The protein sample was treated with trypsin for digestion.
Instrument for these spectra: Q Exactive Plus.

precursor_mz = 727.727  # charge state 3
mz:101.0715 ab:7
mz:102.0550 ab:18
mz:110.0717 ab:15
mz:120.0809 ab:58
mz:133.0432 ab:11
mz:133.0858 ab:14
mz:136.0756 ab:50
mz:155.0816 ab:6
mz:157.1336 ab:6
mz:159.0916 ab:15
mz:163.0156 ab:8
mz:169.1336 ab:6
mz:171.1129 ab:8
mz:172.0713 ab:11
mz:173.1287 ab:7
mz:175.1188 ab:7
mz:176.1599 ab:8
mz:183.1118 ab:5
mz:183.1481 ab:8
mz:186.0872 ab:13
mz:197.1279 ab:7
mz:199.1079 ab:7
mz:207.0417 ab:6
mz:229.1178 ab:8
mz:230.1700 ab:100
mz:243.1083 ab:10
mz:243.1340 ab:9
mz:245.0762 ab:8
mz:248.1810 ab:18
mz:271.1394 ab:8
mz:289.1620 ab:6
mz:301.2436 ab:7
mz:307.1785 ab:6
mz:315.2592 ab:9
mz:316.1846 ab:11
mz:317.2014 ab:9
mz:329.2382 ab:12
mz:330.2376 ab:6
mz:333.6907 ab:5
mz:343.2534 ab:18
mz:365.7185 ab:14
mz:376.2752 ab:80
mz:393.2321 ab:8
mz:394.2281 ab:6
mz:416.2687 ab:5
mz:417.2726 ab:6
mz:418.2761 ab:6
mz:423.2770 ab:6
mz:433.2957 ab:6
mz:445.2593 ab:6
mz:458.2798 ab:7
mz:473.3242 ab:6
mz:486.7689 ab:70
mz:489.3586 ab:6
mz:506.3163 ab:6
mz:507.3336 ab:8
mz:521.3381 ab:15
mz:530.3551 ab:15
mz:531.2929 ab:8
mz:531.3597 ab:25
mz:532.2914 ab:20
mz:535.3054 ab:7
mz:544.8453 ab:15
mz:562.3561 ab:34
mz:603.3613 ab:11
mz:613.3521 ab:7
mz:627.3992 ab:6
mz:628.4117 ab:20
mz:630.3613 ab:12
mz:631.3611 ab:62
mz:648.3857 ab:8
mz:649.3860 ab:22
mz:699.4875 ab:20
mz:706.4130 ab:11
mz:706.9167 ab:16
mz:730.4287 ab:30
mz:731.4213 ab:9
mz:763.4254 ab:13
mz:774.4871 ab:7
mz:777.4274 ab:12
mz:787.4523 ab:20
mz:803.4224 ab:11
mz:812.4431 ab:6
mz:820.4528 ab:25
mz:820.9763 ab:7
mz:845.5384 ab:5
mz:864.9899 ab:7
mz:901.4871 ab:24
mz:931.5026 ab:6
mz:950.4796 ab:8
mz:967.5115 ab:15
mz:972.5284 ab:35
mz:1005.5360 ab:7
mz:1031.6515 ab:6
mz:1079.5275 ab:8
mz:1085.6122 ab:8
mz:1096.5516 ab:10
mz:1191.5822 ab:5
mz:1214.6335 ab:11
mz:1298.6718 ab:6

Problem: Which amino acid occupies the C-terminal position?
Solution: Lysine, i.e. K.

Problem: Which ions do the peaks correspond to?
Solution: 376.2752 is y1 +K[+229.1629], 562.3561 is y2 +W, 649.3860 is y3 +S, 763.4254 is y4 +N, 820.4528 is y5 +G, 967.5115 is y6 +F, 1096.5516 is y7 +E, 317.2014 is b1 +[+229.1629]-S, 445.2593 is b2 +Q, 532.2914 is b3 +S, 631.3611 is b4 +V, 730.4287 is b5 +V, 787.4523 is b6 +G, 901.4871 is b7 +N, 972.5284 is b8 +A, 1085.6122 is b9 +L, 803.4224 is y5-NH3, 950.4796 is y6-NH3, 1079.5275 is y7-NH3, 613.3521 is b4-H2O, 603.3613 is a4, 243.1083 is internal-GNA, 271.1394 is internal-VGN, 101.0715 is Imm-Q, 102.0550 is Imm-E, 120.0809 is Imm-F, 159.0916 is Imm-W, 230.1700 is cleaved tag

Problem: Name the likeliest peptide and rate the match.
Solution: [+229.1629]-SQSVVGNALEFGNSWK[+229.1629]
Assignment confidence: 99%

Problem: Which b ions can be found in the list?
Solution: b1, b2, b3, b4, b5, b6, b7, b8 and b9.